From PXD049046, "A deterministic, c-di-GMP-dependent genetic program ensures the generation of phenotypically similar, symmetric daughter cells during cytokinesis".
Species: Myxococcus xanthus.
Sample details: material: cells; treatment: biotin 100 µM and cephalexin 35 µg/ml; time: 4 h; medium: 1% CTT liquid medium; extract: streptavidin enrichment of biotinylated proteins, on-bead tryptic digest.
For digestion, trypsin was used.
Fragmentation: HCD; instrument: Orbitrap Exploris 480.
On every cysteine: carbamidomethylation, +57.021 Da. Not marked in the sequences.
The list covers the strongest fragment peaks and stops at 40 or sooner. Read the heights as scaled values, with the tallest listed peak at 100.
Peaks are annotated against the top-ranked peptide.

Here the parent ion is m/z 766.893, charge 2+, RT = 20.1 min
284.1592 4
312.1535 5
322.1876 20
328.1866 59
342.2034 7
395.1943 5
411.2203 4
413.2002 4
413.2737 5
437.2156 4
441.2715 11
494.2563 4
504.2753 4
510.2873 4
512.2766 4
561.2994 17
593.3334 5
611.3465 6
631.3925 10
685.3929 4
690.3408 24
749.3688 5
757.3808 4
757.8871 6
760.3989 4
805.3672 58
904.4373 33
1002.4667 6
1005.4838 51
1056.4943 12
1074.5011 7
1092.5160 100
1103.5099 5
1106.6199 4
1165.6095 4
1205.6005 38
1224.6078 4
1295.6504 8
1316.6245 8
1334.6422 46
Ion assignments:
m/z 328.1866: b3
m/z 342.2034: int. VEL
m/z 413.2737: a4
m/z 441.2715: b4
m/z 504.2753: y4
m/z 510.2873: b5-H2O
m/z 561.2994: y5
m/z 690.3408: y6
m/z 757.8871: precursor-H2O++
m/z 805.3672: y7
m/z 904.4373: y8
m/z 1005.4838: y9
m/z 1074.5011: y10-H2O
m/z 1092.5160: y10
m/z 1205.6005: y11
m/z 1316.6245: y12-H2O
m/z 1334.6422: y12
Best match: VVELSTVDEGSLER [99%]
Modified residues: none
Cleavages seen: 9 of 13
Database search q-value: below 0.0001
Taxon: Myxococcus xanthus
Residues the ladder does not order: S11-R14